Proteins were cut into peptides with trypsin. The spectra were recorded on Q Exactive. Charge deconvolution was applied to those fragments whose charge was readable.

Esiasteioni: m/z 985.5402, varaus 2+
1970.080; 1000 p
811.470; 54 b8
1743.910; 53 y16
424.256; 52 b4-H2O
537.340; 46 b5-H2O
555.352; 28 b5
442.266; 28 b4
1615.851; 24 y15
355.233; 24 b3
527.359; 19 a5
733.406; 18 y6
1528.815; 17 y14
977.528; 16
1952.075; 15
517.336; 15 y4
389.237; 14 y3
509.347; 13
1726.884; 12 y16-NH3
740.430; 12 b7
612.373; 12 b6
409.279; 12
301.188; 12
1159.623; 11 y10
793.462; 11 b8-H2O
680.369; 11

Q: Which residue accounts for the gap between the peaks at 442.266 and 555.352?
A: The residue matching the gap of 113.086 is leucine or isoleucine (L/I), residue mass 113.084.

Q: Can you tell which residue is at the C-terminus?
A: K = lysine.

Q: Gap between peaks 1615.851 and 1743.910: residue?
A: The residue mass of glutamine (Q) is 128.059, which matches the gap of 128.059.

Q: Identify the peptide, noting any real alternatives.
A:
- LLQSIGQAPESISEKELK (99%)

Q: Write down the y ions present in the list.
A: y3, y4, y6, y10, y14, y15 and y16.